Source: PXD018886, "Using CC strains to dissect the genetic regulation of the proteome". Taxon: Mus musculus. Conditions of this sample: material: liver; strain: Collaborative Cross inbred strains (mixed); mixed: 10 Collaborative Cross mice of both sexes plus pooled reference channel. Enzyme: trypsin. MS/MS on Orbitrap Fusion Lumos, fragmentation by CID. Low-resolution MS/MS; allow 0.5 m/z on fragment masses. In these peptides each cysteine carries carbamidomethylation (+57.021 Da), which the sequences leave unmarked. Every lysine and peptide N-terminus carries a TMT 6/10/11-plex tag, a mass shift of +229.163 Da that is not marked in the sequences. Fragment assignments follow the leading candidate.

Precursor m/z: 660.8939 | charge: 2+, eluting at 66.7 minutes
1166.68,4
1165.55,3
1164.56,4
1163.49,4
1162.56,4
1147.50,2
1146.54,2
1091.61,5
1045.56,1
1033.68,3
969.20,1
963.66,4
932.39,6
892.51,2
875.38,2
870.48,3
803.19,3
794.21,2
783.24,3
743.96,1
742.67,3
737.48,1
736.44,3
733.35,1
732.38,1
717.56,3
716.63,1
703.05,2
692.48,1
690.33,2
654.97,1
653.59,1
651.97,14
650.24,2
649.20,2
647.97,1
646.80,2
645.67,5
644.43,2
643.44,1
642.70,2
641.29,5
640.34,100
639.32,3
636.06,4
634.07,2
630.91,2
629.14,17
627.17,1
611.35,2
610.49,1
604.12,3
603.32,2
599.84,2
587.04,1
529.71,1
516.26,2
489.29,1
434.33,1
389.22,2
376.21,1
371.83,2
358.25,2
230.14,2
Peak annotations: [(892.51, "y7"), (963.66, "y8 +A"), (358.25, "b1 +Q"), (629.14, "b4 +ASI"), (742.67, "b5 +L"), (870.48, "b6 +Q"), (1033.68, "b7 +Y"), (1146.54, "b8 +L"), (651.97, "prec-H2O++"), (1147.50, "b8 iso1")]
Possible sequences:
#1 QASILQYLR (confident)
Formula: C57[13C]4H102N15[15N]O16 | Intensity explained: 20% | Bond coverage: 7 of 8 | Protein: Coagulation factor IX (F9, P16294) | Residues: 375-383 | Taxon: Mus musculus | Precursor neutral mass: 1319.773 Da | Residues whose order the peaks leave open: S3-I4